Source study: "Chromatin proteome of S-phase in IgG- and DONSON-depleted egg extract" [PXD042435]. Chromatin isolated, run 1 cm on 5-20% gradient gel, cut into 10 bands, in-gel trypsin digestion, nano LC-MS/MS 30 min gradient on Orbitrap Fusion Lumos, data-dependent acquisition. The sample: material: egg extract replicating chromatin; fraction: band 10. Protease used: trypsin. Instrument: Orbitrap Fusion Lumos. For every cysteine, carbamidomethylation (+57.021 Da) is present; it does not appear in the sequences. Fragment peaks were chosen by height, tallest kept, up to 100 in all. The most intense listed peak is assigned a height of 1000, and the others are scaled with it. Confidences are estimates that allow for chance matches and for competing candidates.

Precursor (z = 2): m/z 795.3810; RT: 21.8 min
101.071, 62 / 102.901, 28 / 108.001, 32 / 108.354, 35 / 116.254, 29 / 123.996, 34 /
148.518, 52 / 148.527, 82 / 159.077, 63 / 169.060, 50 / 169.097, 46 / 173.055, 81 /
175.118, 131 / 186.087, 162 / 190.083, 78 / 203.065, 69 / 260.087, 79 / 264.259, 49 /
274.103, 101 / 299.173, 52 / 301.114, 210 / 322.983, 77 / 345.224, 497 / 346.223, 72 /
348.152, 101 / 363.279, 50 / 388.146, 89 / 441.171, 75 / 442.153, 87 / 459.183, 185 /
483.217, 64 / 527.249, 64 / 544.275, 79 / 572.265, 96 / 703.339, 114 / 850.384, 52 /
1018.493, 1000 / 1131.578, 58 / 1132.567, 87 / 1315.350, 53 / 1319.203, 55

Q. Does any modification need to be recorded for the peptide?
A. No, none.

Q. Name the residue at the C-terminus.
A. Arginine [R].

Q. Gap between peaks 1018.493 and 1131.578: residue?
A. The separation is 113.085, consistent with leucine or isoleucine (L/I) at residue mass 113.084.

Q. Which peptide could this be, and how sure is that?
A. ASDGQLPAFNEDGIR (99%)

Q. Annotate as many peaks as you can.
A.
101.071,imm(Q)
159.077,b(2)
169.097,internal-PA
173.055,internal-DG
175.118,y(1)
186.087,internal-GQ
203.065,internal-SD
260.087,internal-SDG
274.103,b(3)
299.173,internal-GQL
301.114,internal-DGQ
345.224,y(3)
388.146,internal-SDGQ
441.171,b(5)-18
442.153,b(5)-17
459.183,b(5)
544.275,a(6)
572.265,b(6)
703.339,y(6)
1018.493,y(9)
1131.578,y(10)

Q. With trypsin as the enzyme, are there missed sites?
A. No.